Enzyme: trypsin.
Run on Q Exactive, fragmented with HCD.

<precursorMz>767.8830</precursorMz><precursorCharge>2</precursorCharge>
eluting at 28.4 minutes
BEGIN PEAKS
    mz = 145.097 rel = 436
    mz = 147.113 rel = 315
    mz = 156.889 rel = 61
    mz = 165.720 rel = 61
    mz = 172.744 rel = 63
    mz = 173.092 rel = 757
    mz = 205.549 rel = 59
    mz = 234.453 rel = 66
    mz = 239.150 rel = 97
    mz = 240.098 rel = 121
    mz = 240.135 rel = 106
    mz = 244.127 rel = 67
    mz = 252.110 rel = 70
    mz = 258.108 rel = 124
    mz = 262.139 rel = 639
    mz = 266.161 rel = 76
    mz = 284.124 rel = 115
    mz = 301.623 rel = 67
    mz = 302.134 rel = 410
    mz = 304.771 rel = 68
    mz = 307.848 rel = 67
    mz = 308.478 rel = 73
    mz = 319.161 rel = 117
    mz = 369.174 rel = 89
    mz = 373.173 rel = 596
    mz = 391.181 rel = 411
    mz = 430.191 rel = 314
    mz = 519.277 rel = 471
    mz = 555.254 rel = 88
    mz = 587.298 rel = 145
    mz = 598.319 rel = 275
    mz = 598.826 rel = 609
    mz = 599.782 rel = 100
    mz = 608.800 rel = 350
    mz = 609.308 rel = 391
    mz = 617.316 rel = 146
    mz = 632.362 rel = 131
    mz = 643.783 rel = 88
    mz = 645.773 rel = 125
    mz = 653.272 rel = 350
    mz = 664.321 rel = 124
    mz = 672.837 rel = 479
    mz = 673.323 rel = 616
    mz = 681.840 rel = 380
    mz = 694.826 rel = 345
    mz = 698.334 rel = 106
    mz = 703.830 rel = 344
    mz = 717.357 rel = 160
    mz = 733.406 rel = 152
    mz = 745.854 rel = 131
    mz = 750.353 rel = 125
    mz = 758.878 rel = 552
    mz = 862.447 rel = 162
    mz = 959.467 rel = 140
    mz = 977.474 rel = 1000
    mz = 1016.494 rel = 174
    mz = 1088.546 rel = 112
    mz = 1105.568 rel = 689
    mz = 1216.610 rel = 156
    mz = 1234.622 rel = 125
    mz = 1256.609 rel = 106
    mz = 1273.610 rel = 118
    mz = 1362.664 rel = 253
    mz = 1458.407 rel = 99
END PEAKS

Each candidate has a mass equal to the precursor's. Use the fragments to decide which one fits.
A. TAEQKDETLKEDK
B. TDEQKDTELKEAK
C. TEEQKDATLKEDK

A
Matched ions (b and y): 20 for A, 3 for B and 10 for C.

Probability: 0.99
Peak annotations: 145.10 [a2], 147.11 [y1], 173.09 [b2], 240.10 [EQ-H2O internal], 244.13 [y2-H2O], 258.11 [EQ internal], 262.14 [y2], 284.12 [b3-H2O], 302.13 [b3], 373.17 [y3-H2O], 391.18 [y3], 430.19 [b4], 519.28 [y4], 608.80 [y10-NH3^2+], 617.32 [y10^2+], 632.36 [y5], 672.84 [y11-H2O^2+], 673.32 [b6], 681.84 [y11^2+], 694.83 [b12^2+], 717.36 [y12^2+], 733.41 [y6], 758.88 [p-H2O^2+], 862.45 [y7], 959.47 [y8-H2O], 977.47 [y8], 1016.49 [b9], 1088.55 [y9-NH3], 1105.57 [y9], 1216.61 [y10-NH3], 1256.61 [b11-NH3], 1273.61 [b11], 1362.66 [y11]